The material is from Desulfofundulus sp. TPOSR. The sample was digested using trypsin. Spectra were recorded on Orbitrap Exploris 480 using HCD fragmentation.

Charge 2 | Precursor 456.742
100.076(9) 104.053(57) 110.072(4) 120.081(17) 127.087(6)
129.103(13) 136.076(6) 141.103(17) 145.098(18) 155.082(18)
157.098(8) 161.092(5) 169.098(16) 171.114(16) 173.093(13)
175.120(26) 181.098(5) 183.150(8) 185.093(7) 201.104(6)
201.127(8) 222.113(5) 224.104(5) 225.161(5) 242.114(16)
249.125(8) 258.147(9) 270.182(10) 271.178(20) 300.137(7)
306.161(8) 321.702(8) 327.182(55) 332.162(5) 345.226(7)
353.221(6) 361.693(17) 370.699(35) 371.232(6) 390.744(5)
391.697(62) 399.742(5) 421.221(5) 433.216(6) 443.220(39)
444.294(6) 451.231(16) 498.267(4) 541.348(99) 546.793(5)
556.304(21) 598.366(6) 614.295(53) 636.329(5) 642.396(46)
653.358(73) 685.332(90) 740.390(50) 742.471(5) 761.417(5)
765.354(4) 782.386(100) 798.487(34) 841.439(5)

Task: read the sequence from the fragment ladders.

The 2+ precursor ion, m/z 456.742, has neutral mass 911.469 Da.

Beginning at water plus a proton (19.018), read the y ions from the C-terminus:
y1 175.120: +156.102 = R
y2 306.161: +131.041 = M
y3 443.220: +137.059 = H
y4 556.304: +113.084 = L/I
y5 653.358: +97.054 = P
y6 740.390: +87.032 = S
y7 841.439: +101.049 = T
Remaining mass between the last y ion and MH+: 71.04 = A

Peptide match ATSPIHMR; calc. mass 911.465 Da. The steps do not tell L from I, so the letters chosen there are not shown by the ladders.

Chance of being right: 99%
Ion assignments: 104.053 imm(M) | 110.072 imm(H) | 145.098 a2 | 155.082 b2-H2O | 173.093 b2 | 175.120 y1 | 242.114 b3-H2O | 306.161 y2 | 327.182 y5++ | 361.693 y6-H2O++ | 370.699 y6++ | 421.221 y7++ | 443.220 y3 | 556.304 y4 | 636.329 y5-NH3 | 653.358 y5 | 740.390 y6 | 841.439 y7